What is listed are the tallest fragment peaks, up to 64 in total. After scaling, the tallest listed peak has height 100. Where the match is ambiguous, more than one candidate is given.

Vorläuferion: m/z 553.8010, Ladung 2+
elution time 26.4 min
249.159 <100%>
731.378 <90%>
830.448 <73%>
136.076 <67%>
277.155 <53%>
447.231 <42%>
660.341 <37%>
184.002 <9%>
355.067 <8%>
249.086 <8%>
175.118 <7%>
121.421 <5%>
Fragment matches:
175.118	y1
447.231	y4
660.341	y6
731.378	y7
830.448	y8
277.155	b2
249.159	a2
136.076	imm Y
Proposed sequence: LYVANVGTNR (firm)
Chemical formula: C48H79N15O15; Calculated mass: 1105.5880 Da; Error: -0.5 ppm; Explained intensity: 94%; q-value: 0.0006; Protein match: TGF-beta-activated kinase 1 and MAP3K7-binding protein 1 (TAB1, Q15750); Location: 178-187; Observed mass: 1105.587 Da

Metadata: The analysed material came from Homo sapiens. Recorded for this sample: extract: immunoprecipitation of PFN1; genotype: wild-type PFN1. The digestion used trypsin. Acquisition details: instrument Q Exactive, fragmentation HCD.